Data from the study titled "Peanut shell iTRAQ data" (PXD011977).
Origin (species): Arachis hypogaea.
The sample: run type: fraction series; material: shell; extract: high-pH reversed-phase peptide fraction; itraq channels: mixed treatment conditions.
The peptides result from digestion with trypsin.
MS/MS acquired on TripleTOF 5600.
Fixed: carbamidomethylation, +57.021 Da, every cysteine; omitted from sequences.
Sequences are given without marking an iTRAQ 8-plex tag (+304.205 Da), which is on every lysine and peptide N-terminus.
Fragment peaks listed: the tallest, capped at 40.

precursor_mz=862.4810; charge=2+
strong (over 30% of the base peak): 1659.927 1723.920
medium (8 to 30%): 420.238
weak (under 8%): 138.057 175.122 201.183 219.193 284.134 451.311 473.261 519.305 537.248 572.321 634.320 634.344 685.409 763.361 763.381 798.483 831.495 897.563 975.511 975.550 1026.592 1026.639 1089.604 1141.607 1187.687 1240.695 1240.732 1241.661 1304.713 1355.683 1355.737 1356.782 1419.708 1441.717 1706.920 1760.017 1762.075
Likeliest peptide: DVDEVLLVGGM[Oxidation]TR [90%]
Modifications: oxidation on M11 | Formula: C66[13C]7H126N19[15N]O25S | Measured neutral mass: 1722.947 Da | Residues the ladder does not order: V5-L6, L7-V8, G9-R13
Ions assigned: 420.238 [b1+], 519.305 [b2+], 537.248 [y5+], 572.321 [y6-CH4SO+], 634.344 [b3+], 763.381 [b4+], 798.483 [y8-CH4SO+], 975.511 [b6+], 1026.592 [y10-CH4SO+], 1187.687 [b8+], 1240.695 [y12-CH4SO+], 1304.713 [y12+], 1723.920 [parent+]